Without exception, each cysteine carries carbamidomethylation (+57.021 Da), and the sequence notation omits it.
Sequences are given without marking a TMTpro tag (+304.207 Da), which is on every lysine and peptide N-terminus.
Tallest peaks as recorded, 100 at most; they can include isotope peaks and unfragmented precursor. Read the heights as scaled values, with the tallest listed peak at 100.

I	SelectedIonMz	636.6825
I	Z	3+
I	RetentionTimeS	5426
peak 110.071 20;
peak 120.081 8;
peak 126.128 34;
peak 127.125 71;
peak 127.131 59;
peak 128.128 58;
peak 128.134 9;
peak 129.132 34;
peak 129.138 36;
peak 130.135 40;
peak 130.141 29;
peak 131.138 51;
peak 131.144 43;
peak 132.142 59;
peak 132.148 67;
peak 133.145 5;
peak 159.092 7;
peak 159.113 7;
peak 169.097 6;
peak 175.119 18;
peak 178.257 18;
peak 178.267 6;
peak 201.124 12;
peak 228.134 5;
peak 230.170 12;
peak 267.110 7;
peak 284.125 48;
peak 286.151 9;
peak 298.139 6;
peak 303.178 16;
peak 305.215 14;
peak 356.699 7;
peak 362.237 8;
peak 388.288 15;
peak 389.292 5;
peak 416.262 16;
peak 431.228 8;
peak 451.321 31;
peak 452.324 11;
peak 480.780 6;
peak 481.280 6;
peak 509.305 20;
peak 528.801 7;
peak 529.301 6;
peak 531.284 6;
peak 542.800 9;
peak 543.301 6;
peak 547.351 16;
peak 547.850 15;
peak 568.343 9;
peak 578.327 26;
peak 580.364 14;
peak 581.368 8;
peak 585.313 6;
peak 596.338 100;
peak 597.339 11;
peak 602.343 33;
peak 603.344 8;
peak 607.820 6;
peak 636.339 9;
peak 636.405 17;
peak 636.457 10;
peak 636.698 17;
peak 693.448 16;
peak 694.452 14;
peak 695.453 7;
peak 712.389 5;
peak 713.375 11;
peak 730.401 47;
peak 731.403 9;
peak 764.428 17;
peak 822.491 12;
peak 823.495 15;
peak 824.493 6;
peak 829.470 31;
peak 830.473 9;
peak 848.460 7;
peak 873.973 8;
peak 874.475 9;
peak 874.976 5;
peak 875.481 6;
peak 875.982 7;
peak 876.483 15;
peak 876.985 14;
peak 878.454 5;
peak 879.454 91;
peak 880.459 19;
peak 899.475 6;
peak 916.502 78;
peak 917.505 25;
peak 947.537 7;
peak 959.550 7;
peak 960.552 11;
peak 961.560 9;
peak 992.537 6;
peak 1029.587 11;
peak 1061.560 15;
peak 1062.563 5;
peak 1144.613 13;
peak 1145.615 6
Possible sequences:
- GFSPADISVQWLQR (0.99)
Modifications: only the fixed ones
Chemical formula: C81[13C]7H135N21[15N]2O24
Theoretical neutral mass: 1907.0226 Da
Precursor error: +1.6 ppm
Matched intensity: 73%
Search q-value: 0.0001
Source protein: Immunoglobulin heavy constant mu (Ighm, P01872)
Order not fixed by the main ion series: P4-A5
Peak labels: 120.08 is immonium F | 126.13 is reporter | 127.13 is reporter | 127.13 is reporter | 128.13 is reporter | 128.13 is reporter | 129.13 is reporter | 129.14 is reporter | 130.14 is reporter | 130.14 is reporter | 131.14 is reporter | 131.14 is reporter | 132.14 is reporter | 132.15 is reporter | 133.15 is reporter | 159.09 is immonium W | 169.10 is int PA | 175.12 is y1 | 201.12 is int IS | 228.13 is int VQ | 284.13 is int PAD | 286.15 is y2-NH3 | 303.18 is y2 | 305.22 is cleaved tag | 362.24 is b1 | 416.26 is y3 | 509.31 is b2 | 568.34 is a3 | 578.33 is b3-H2O | 585.31 is y4-NH3 | 596.34 is b3 | 597.34 is b3 13C | 602.34 is y4 | 603.34 is y4 13C | 713.38 is y5-NH3 | 730.40 is y5 | 731.40 is y5 13C | 764.43 is b5 | 829.47 is y6 | 830.47 is y6 13C | 879.45 is b6 | 880.46 is b6 13C | 899.48 is y7-NH3 | 916.50 is y7 | 917.51 is y7 13C | 992.54 is b7 | 1029.59 is y8 | 1061.56 is b8-H2O | 1062.56 is b8-H2O 13C | 1144.61 is y9 | 1145.62 is y9 13C

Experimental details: The biological material was derived from Mus musculus. Sample details: material: heart. The protein sample was treated with trypsin for digestion. MS instrument: Orbitrap Fusion Lumos | fragmentation: HCD.